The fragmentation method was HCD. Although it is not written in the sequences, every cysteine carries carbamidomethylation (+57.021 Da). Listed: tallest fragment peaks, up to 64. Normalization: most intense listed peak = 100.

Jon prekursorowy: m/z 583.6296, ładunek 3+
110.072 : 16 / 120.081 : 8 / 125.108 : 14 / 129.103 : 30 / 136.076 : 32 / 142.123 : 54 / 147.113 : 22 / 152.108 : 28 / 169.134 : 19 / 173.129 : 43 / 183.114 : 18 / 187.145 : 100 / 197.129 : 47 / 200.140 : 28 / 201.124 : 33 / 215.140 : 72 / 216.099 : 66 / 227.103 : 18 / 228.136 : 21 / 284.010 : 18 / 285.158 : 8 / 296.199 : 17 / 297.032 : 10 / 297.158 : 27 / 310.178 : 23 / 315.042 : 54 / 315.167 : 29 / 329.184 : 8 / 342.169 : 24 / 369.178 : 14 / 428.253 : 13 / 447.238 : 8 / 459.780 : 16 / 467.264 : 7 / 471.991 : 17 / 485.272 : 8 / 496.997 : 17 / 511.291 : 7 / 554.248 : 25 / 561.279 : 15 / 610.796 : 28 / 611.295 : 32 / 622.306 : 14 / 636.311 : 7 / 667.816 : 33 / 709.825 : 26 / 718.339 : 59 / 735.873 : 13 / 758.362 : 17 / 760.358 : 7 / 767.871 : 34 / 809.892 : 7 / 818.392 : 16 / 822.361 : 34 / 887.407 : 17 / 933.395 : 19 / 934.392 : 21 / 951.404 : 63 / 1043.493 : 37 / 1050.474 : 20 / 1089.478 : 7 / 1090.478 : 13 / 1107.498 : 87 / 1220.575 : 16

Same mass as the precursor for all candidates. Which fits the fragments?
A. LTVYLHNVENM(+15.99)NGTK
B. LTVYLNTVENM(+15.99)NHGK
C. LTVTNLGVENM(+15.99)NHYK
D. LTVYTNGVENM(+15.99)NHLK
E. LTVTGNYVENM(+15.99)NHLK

C
Compare the matched b and y ions: 5 for A, 5 for B, 16 for C, 6 for D and 7 for E.

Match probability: 0.99
Peak identities:
ion	m/z
y1	147.113
y2	310.178
y3	447.238
y4	561.279
y6	822.361
y7	951.404
y8	1050.474
y9	1107.498
y9^2	554.248
y10	1220.575
y10^2	610.796
y11^2	667.816
y12^2	718.339
y13^2	767.871
y14^2	818.392
b2	215.140
y1-H2O	129.103
y6-CH4SO	758.362
y7-CH4SO	887.407
y7-H2O	933.395
y9-CH4SO	1043.493
y9-H2O	1089.478
y9-NH3	1090.478
y12-NH3^2	709.825
y13-CH4SO^2	735.873
y14-NH3^2	809.892
b2-H2O	197.129
b3-H2O	296.199
b5-H2O	511.291
a2	187.145
internal TV-CO	173.129
internal TV-H2O	183.114
internal NL-CO	200.140
internal TV	201.124
internal TN	216.099
internal NL	228.136
internal NLG	285.158
internal VTN-H2O	297.158
internal VTN	315.167
internal TNL	329.184
internal VTNL	428.253
imm H	110.072
imm Y	136.076
y10^2 iso1	611.295
y7-H2O iso1	934.392